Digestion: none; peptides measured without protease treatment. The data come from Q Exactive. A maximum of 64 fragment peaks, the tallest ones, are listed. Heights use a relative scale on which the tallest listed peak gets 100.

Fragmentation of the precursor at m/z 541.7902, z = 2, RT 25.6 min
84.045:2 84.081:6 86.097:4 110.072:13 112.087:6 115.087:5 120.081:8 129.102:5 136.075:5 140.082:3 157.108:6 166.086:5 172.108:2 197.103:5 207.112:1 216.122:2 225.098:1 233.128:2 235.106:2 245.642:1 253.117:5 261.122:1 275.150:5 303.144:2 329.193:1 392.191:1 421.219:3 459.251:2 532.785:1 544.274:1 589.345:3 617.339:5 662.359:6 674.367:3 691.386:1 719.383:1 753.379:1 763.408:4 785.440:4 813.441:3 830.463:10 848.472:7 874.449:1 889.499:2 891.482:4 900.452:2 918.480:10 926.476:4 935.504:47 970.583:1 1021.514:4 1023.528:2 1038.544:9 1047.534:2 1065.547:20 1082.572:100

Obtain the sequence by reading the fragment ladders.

For precursor m/z 541.7902 and charge 2+: neutral mass 1081.566 Da.

y ladder, read from the C-terminal end, beginning with water plus a proton (19.018):
y1 166.086: +147.068 = F
y2 253.117: +87.031 = S
y ion 662.359: +409.242 = an unread stretch
y ion 763.408: +101.049 = T
y ion 926.476: +163.068 = Y
Final y -> MH+: 156.10 = R

b series, reading in from the N-terminus, initial value a proton (1.007):
b ion 421.219: +420.212 = an unread stretch
b ion 617.339: +196.120 = a gap (could be P + V, in either order)
b ion 674.367: +57.028 = G
b ion 830.463: +156.096 = R
What remains between the final b ion and the whole peptide (MH+, less water)? 234.10 = a gap (could be A + Y, or F + S, or H + P, in either order)

These steps get as far as RYT<196.120>GRSF, leaving the gaps open.

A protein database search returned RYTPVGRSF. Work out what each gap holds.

PV accounts for the 196.120 gap (calc. 196.121).
Peptide mass: 1081.567 Da (calculated).

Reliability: 0.99
Ions assigned: 112.087 Imm-R-NH3; 120.081 Imm-F; 136.075 Imm-Y; 166.086 y1; 235.106 y2-H2O; 253.117 y2; 303.144 b2-NH3; 392.191 y3-NH3; 421.219 b3; 459.251 b8++; 532.785 precursor-H2O++; 589.345 a5; 617.339 b5; 662.359 y6; 674.367 b6; 763.408 y7; 813.441 b7-NH3; 830.463 b7; 926.476 y8; 1082.572 precursor